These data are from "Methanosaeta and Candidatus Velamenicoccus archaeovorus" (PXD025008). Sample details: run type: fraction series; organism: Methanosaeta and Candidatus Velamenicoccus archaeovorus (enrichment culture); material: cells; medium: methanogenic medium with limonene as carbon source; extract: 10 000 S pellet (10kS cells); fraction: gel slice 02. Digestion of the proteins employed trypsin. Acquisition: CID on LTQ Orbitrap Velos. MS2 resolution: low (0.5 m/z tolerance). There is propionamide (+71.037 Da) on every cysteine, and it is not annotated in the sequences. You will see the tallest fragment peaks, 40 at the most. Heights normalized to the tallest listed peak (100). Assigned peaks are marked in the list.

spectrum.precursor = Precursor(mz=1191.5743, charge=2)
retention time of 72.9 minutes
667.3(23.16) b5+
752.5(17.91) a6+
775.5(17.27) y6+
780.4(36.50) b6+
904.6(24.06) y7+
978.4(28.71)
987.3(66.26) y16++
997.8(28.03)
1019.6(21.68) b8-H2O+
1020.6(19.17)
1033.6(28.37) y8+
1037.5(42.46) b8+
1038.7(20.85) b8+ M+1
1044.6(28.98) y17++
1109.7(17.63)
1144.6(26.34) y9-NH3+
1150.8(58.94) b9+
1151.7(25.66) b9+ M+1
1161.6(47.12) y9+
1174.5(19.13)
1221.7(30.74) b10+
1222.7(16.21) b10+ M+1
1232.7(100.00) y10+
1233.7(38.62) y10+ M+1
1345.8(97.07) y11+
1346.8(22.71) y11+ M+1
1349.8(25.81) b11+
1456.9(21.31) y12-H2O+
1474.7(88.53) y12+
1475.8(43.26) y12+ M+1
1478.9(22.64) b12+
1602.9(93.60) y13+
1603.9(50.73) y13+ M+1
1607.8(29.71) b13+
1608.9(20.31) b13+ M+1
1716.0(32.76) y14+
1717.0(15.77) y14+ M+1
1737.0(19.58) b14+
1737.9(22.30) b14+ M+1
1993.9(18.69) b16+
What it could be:
* FFDEQIKELAQEEEQEIEK 0.99
Calculated monoisotopic mass: 2381.1275 Da
Precursor mass error: +2.8 ppm
Share of listed intensity explained: 92%
Backbone bonds with an ion: 13 of 18
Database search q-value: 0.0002
Measured neutral mass: 2381.134 Da
Residues the ladder does not order: E4-Q5, Q15-E16, I17-K19